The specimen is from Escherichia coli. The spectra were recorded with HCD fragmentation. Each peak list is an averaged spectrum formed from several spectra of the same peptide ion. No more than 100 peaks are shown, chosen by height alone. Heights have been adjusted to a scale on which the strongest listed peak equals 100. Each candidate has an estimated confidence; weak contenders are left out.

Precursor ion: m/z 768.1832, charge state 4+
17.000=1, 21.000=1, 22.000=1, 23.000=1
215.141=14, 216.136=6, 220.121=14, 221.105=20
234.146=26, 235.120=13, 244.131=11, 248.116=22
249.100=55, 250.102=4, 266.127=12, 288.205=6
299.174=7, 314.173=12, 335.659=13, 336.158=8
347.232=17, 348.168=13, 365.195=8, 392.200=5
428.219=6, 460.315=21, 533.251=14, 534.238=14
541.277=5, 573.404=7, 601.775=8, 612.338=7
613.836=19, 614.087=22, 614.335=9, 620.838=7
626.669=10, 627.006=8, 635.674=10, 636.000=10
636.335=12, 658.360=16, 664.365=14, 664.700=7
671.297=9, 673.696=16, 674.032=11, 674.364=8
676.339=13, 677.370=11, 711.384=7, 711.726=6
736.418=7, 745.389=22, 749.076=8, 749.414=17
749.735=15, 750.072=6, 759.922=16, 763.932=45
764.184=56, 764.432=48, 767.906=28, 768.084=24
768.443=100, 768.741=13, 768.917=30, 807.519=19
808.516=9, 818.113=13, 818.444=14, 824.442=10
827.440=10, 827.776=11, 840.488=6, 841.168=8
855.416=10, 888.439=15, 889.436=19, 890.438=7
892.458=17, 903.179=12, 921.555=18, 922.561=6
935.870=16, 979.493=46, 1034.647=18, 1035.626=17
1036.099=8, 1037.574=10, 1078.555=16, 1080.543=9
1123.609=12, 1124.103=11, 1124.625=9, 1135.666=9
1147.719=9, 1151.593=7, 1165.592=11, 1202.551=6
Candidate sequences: {"QHVADHLAKLEKWQTHLINPHIILSK": "highly likely, 90%"}
PTMs: none
Chemical formula: C141H225N41O36
Calculated monoisotopic mass: 3068.7036 Da
Intensity explained: 37%
Backbone bonds with an ion: 11 of 25
Residues whose order the peaks leave open: Q1-H2, A4-D5, H6-H16, P20-H21, S25-K26
Peak annotations: 764.18 prec-NH3(4+) isotope, 249.10 b2-NH3, 764.43 prec-NH3(4+) 2nd isotope, 763.93 prec-NH3(4+), 234.15 y2, 248.12 b2-H2O, 460.32 y4, 807.52 y7, 921.56 y8, 1034.65 y9, 347.23 y3, 533.25 b5-H2O, 534.24 b5-NH3, 348.17 b3-NH3, 335.66 b6-H2O(2+), 266.13 b2, 1123.61 b19-NH3(2+), 677.37 b12-NH3(2+), 1124.10 b19-NH3(2+) isotope, 855.42 b8-NH3, 1147.72 y10, 808.52 y7 isotope, 671.30 b6-NH3, 336.16 b6-H2O(2+) isotope, 365.20 b3, 573.40 y5, 840.49 y21(3+), 428.22 b8-NH3(2+), 922.56 y8 isotope, 216.14 y2-H2O, 392.20 b7-H2O(2+), 250.10 b2-NH3 isotope